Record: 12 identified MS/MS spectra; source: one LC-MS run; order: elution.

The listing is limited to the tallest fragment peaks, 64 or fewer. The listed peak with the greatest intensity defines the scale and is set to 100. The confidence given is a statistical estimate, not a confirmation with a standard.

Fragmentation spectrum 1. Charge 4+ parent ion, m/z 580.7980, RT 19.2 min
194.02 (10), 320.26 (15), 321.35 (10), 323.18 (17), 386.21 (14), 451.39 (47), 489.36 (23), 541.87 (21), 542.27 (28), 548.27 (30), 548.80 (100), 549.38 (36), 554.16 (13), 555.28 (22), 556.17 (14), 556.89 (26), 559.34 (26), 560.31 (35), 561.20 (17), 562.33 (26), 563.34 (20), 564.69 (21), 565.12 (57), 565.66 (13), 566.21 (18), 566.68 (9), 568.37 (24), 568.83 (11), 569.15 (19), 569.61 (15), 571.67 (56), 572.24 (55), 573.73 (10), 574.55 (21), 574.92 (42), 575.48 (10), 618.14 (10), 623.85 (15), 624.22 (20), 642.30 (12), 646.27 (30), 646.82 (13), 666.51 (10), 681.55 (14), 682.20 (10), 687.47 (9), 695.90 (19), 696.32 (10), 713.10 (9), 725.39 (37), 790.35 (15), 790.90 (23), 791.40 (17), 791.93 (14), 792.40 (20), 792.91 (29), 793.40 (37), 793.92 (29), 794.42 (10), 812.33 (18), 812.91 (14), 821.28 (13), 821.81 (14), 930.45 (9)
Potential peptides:
1. [TMTpro]-SYSC[Carbamidomethyl]QVTHEGSTVEK[TMTpro] 0.90
Annotation: 451.39 = y1, 560.31 = y12+++, 646.27 = y9++, 562.33 = y2-H2O, 555.28 = b2, 695.90 = y10++, 642.30 = b3, 930.45 = b5

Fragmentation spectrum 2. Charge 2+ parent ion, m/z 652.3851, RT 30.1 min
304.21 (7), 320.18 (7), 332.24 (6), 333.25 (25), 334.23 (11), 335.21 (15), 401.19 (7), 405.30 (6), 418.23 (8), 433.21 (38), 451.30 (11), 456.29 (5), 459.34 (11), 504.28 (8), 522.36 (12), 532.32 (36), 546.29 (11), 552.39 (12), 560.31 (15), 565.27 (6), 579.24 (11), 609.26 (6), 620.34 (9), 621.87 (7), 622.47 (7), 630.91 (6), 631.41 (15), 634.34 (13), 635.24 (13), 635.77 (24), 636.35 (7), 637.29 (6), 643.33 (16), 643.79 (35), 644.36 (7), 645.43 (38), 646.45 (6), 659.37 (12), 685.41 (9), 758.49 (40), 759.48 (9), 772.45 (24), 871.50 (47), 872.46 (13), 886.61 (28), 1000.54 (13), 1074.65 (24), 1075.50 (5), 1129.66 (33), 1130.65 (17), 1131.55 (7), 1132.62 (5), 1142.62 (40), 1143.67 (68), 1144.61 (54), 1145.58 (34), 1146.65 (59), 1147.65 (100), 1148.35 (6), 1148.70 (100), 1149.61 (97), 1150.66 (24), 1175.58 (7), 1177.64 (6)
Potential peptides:
1. [TMTpro]-QVLLQNER 0.99
Annotation: 871.50 = y7, 758.49 = b4, 433.21 = b1, 645.43 = b3, 532.32 = b2, 643.79 = p-H2O++, 1129.66 = b7, 886.61 = b5, 772.45 = y6, 1130.65 = b7 iso1, 1000.54 = b6, 872.46 = y7 iso1, 659.37 = y5, 546.29 = y4, 759.48 = b4 iso1, 504.28 = a2, 418.23 = y3, 401.19 = y3-NH3, 304.21 = y2, 405.30 = a1, 646.45 = b3 iso1

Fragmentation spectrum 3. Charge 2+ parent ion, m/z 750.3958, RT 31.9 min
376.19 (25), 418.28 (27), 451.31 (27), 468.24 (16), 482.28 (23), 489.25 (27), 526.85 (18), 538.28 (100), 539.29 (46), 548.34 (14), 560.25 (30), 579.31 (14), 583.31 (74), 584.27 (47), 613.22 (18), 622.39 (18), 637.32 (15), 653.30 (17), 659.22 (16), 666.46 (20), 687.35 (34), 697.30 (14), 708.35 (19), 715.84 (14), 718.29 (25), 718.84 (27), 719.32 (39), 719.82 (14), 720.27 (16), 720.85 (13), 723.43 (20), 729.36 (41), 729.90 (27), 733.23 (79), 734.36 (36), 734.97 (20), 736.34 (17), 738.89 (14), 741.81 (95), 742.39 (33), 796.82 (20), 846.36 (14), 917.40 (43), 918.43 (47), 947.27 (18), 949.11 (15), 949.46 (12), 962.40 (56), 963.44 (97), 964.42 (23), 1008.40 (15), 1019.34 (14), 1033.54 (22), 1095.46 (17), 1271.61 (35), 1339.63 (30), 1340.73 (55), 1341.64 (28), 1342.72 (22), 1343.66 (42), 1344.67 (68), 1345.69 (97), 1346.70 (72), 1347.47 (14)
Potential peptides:
1. [TMTpro]-YDYTDSK[TMTpro] 0.95
Annotation: 538.28 = y2, 583.31 = b2, 962.40 = b5, 539.29 = y2 iso1, 917.40 = y5, 451.31 = y1, 718.29 = a3, 653.30 = y3, 736.34 = y4-H2O, 468.24 = b1

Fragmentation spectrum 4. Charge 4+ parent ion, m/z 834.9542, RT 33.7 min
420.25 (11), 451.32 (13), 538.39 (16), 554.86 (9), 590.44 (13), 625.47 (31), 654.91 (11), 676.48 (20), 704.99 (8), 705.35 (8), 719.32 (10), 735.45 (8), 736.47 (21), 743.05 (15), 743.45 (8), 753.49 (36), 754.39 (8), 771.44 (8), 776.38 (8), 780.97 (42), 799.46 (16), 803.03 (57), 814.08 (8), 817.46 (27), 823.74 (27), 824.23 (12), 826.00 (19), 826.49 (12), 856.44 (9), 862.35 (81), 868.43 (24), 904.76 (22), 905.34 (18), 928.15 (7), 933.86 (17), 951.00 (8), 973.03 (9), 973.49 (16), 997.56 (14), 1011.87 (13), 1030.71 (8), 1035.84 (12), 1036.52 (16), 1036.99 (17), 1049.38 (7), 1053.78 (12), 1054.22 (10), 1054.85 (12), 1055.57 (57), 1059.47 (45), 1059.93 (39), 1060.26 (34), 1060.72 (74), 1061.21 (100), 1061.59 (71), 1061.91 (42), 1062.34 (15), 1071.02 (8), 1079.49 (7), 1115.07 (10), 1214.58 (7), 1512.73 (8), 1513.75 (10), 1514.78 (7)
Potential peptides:
1. [TMTpro]-DK[TMTpro]QQAEENEK[TMTpro]NLEDQSSK[TMTpro] 0.99
Annotation: 862.35 = b14+++, 780.97 = b12+++, 753.49 = y4, 625.47 = y3, 868.43 = y5, 736.47 = y4-NH3, 973.49 = y17+++, 538.39 = y2, 997.56 = y6, 451.32 = y1, 420.25 = b1, 654.91 = b6++, 1115.07 = y14++, 554.86 = b4++, 776.38 = b8++, 735.45 = y4-H2O, 705.35 = b10+++, 951.00 = y11++, 754.39 = y4 iso1, 743.45 = b11+++, 1079.49 = y13++

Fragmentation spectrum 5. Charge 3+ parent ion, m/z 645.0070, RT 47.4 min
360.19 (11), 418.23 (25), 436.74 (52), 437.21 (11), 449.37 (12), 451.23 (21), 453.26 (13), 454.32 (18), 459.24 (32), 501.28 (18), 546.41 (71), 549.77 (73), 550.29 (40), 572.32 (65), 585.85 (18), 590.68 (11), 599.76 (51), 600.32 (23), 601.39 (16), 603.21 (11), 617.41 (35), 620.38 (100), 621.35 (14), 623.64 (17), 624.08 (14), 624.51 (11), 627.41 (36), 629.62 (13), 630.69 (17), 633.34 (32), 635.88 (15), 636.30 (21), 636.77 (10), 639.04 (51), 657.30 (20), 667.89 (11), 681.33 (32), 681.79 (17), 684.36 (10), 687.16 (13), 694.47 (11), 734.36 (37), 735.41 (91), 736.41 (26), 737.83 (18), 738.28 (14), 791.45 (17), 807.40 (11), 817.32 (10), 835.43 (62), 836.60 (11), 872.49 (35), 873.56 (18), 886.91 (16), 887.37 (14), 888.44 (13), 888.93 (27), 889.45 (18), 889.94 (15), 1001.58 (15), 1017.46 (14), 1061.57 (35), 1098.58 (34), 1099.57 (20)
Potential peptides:
1. [TMTpro]-LSDNTPEHYLVQGR 0.99
Annotation: 620.38 = b3, 735.41 = y6, 549.77 = y9++, 572.32 = y5, 835.43 = b5, 436.74 = y7++, 639.04 = p-H2O+++, 599.76 = b8++, 734.36 = b4, 1061.57 = b7, 872.49 = y7, 1098.58 = y9, 681.33 = b9++, 459.24 = y4, 736.41 = y6 iso1, 418.23 = b1 or b5++, 1099.57 = y9 iso1, 657.30 = y11++, 501.28 = y8++, 737.83 = b10++, 873.56 = y7 iso1, 1001.58 = y8, 621.35 = b3 iso1, 807.40 = a5, 360.19 = y3, 836.60 = b5 iso1

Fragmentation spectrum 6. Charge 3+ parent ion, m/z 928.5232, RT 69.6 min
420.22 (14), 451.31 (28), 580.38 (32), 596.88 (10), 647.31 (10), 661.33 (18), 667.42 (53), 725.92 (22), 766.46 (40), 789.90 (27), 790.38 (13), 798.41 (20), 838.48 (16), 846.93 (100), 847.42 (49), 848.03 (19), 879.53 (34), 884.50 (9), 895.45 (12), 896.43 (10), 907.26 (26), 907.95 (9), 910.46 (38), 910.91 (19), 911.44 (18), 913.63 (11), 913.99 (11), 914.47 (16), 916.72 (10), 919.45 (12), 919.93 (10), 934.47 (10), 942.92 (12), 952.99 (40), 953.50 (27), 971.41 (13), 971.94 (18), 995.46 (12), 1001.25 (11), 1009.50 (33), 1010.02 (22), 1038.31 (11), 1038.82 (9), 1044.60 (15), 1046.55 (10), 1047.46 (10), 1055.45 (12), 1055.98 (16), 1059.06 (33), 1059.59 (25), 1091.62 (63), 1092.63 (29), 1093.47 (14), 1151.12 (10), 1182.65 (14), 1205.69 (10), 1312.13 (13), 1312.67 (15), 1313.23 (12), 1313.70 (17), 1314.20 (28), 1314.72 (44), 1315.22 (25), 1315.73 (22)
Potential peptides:
1. [TMTpro]-DINK[TMTpro]LEEQNPDIVSEK[TMTpro] 0.99
Annotation: 846.93 = b9++, 1091.62 = y7, 667.42 = y3, 952.99 = b11++, 766.46 = y4, 879.53 = y5, 1059.06 = b13++, 1009.50 = b12++, 580.38 = y2, 1092.63 = y7 iso1, 451.31 = y1, 789.90 = b8++, 725.92 = b7++, 1182.65 = y15++, 420.22 = b1, 895.45 = b10++, 596.88 = b5++, 1205.69 = y8, 647.31 = b3

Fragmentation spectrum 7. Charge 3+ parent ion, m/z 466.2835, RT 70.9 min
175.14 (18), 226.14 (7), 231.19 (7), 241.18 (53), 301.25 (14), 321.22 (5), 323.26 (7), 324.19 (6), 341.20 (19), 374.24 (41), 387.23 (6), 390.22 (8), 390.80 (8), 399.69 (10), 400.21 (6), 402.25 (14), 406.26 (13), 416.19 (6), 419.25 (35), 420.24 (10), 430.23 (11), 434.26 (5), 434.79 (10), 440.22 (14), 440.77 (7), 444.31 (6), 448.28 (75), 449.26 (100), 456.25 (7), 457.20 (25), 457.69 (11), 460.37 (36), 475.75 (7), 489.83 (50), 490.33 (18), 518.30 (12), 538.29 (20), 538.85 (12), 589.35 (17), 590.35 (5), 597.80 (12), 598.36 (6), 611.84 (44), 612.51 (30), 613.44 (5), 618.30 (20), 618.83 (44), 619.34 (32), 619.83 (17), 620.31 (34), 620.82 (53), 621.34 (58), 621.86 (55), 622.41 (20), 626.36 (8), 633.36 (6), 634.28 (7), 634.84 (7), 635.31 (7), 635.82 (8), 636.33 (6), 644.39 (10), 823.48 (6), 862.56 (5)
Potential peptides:
1. [TMTpro]-RLSFAVPFR 0.99
Annotation: 489.83 = b6++, 611.84 = b8++, 460.37 = p-H2O+++, 419.25 = y3, 538.29 = b7++, 175.14 = y1, 589.35 = y5, 402.25 = y3-NH3, 440.22 = b5++, 518.30 = y4, 644.39 = b3-NH3, 420.24 = y3 iso1, 231.19 = b1++, 823.48 = y7, 633.36 = a3, 862.56 = b5-NH3, 590.35 = y5 iso1

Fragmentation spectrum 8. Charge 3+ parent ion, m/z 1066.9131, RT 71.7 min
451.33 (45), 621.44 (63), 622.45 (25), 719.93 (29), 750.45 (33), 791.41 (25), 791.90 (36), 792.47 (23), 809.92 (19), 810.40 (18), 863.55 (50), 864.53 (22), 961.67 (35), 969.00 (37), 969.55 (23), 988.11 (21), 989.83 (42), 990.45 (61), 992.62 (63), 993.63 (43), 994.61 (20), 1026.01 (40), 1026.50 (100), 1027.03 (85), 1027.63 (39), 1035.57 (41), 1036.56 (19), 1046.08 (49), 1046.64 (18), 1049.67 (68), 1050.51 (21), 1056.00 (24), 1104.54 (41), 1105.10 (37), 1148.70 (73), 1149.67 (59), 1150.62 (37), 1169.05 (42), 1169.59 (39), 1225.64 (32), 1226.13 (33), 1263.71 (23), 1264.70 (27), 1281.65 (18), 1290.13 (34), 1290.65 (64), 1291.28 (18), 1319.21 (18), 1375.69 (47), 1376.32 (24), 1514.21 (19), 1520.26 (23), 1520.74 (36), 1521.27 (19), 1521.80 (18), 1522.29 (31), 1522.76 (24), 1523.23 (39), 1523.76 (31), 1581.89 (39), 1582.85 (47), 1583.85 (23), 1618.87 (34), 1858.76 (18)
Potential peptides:
1. [TMTpro]-IK[TMTpro]NENTEGSPQEDGVELEGLK[TMTpro] 0.90
Annotation: 1026.50 = b13++, 1148.70 = y8, 621.44 = y3, 992.62 = y6, 1149.67 = y8 iso1, 863.55 = y5, 1582.85 = b9 iso1, 451.33 = y1, 993.63 = y6 iso1, 1169.05 = b16++, 1104.54 = b15++, 1581.89 = b9, 969.00 = b12++, 1520.74 = y11, 791.90 = b9++, 1290.13 = b18++, 750.45 = y4, 622.45 = y3 iso1, 1263.71 = y9, 864.53 = y5 iso1, 809.92 = y12++

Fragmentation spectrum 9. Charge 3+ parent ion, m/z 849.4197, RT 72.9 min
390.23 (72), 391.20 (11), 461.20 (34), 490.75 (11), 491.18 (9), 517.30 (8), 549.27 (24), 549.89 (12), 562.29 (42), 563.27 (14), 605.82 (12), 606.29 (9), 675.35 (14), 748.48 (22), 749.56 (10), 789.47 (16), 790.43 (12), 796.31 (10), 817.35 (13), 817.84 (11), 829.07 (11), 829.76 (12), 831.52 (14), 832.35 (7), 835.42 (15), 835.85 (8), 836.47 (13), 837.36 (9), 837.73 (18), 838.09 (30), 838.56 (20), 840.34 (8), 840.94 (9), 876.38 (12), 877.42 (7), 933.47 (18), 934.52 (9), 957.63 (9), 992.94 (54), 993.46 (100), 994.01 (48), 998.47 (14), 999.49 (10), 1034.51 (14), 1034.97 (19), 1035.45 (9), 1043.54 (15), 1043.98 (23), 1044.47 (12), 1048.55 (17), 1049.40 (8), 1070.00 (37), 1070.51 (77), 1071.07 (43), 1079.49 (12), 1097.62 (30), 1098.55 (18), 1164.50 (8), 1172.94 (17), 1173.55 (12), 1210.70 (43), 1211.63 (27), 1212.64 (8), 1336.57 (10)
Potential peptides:
1. [TMTpro]-AGDTVSYVIC[Carbamidomethyl]QDGSNLTASQR 0.99
Annotation: 993.46 = b16++, 390.23 = y3, 1210.70 = b9, 562.29 = y5, 1070.00 = b18-H2O++, 461.20 = y4, 1097.62 = b8, 1211.63 = b9 iso1, 748.48 = b5, 1098.55 = b8 iso1, 933.47 = y9, 1048.55 = y10, 789.47 = y7, 1043.54 = b17++, 835.42 = b6, 998.47 = b7, 1034.51 = b17-H2O++, 675.35 = y6, 563.27 = y5 iso1, 876.38 = y8, 391.20 = y3 iso1, 1336.57 = y12, 749.56 = b5 iso1, 999.49 = b7 iso1, 934.52 = y9 iso1, 1049.40 = y10 iso1, 835.85 = b13++, 877.42 = y8 iso1

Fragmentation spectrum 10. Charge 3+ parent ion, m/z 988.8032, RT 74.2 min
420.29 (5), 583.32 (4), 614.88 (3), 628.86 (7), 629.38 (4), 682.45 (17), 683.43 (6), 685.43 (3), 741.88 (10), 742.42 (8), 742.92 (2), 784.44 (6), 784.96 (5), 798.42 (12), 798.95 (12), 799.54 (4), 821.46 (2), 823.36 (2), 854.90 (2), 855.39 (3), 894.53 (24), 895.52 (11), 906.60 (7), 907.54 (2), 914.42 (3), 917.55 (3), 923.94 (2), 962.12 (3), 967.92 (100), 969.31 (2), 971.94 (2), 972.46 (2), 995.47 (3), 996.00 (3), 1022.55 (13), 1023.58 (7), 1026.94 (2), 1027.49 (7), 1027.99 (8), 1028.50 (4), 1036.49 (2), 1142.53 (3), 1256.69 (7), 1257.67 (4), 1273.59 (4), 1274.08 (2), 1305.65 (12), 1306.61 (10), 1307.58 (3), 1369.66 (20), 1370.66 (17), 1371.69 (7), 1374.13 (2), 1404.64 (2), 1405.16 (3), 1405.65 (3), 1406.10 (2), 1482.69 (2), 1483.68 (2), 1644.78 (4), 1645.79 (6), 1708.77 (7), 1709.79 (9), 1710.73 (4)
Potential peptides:
1. [TMTpro]-DYVPDQPHPEIPYQC[Carbamidomethyl]PM[Oxidation]TFGPR 0.90
Annotation: 894.53 = b5, 1369.66 = y11, 1370.66 = y11 iso1, 682.45 = b3, 1022.55 = b6, 798.42 = b11++, 895.52 = b5 iso1, 741.88 = y12++ or b10++, 1709.79 = y14 iso1, 628.86 = b8++, 1256.69 = b8, 1023.58 = b6 iso1, 1708.77 = y14, 683.43 = b3 iso1, 420.29 = b1, 1257.67 = b8 iso1, 583.32 = b2, 854.90 = y14++, 971.94 = y16++, 821.46 = y7

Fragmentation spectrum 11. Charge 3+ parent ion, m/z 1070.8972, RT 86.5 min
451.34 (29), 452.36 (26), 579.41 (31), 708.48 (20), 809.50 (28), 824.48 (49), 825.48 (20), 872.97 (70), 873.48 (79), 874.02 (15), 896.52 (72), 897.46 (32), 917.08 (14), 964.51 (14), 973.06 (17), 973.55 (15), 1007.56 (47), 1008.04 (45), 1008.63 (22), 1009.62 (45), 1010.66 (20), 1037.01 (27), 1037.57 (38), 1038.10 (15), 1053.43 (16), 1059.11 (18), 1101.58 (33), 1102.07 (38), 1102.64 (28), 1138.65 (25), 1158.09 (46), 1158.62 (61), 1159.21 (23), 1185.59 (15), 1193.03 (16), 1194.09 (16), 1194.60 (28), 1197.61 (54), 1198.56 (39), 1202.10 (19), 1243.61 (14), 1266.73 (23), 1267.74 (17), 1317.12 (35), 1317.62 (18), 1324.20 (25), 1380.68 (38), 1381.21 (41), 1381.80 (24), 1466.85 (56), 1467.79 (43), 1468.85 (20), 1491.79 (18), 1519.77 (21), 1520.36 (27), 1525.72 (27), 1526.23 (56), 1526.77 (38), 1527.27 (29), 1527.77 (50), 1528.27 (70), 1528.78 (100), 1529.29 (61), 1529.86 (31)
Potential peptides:
1. [TMTpro]-FLGSDEEDK[TMTpro]DSLQELSTEQK[TMTpro] 0.99
Annotation: 896.52 = y5, 872.97 = b10++, 1466.85 = y10, 1197.61 = b8, 824.48 = b5, 1007.56 = y12++, 1158.09 = b15++, 1009.62 = y6, 1467.79 = y10 iso1, 1198.56 = b8 iso1, 1380.68 = b19++ or y19++, 1317.12 = b18++, 1101.58 = b14++, 897.46 = y5 iso1, 579.41 = y2, 451.34 = y1, 1194.60 = y15++, 809.50 = y4, 1037.01 = b13++, 1138.65 = y7, 1266.73 = y8, 825.48 = b5 iso1, 708.48 = y3, 1010.66 = y6 iso1, 1202.10 = b16++, 1267.74 = y8 iso1, 973.06 = b12++

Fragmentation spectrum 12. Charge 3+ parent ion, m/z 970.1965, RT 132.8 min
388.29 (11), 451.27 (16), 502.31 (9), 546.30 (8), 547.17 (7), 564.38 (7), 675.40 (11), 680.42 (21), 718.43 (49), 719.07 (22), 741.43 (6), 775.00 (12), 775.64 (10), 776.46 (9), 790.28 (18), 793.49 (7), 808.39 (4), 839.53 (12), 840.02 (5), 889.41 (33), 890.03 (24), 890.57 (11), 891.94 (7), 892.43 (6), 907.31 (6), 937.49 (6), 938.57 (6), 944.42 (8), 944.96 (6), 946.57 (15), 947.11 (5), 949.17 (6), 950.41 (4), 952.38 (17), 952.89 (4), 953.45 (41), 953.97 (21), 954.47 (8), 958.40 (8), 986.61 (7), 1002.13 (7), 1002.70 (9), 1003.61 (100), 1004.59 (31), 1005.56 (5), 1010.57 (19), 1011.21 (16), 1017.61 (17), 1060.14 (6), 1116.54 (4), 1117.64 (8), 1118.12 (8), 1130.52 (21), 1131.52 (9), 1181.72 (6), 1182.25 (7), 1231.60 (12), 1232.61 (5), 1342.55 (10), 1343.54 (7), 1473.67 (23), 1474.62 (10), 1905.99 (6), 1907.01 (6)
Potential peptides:
1. [Acetyl]-M[Oxidation]DELQDVQLTEIK[TMTpro]PLLNDK[TMTpro] 0.99
Annotation: 1003.61 = y6, 718.43 = y7++, 953.45 = b13++, 889.41 = b7, 1004.59 = y6 iso1, 890.03 = y10++, 1473.67 = b12, 680.42 = y3, 1130.52 = b9, 1010.57 = y12++, 790.28 = b6, 451.27 = y1, 946.57 = y11++, 1231.60 = b10, 839.53 = y9++, 775.00 = y8++, 675.40 = b5, 1342.55 = b11-H2O, 1474.62 = b12 iso1, 1131.52 = b9 iso1, 502.31 = y6++, 1117.64 = y14++, 944.42 = b13-H2O++, 986.61 = y6-NH3, 793.49 = y4, 1181.72 = y15++, 1905.99 = b13, 1907.01 = b13 iso1, 907.31 = y18+++, 1060.14 = y13++, 1232.61 = b10 iso1

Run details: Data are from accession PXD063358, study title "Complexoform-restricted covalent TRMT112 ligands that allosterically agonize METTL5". Sample: Homo sapiens. Chemical proteomic (activity-based protein profiling) study of bicyclopyrrolidine acrylamide stereoprobes to find proteins they engage stereoselectively in human cancer cells, leading to a TRMT112 ligand that acts only in the METTL5 complex. These runs are fractions of one TMT multiplex from protein-directed ABPP in Ramos cells pretreated with non-alkyne competitors or DMSO and then with stereomatched alkyne probes. Conditions of this sample: strain: Ramos; material: cells; extract: streptavidin enrichment of probe-labelled proteins (protein-directed ABPP); method: TMT multiplex, MS3, Orbitrap; multiplexed conditions: DMSO or competitors FWG-1A, FWG-1B, FWG-2A, FWG-2B (50 µM, 3 h) followed by alkyne probes FWG-3A, FWG-3B, FWG-4A, FWG-4B (10 µM, 1 h); fraction: 06. The protein sample was treated with trypsin for digestion. The peptide ions were fragmented by CID. Fragments were measured at unit resolution, so match them within 0.5 m/z.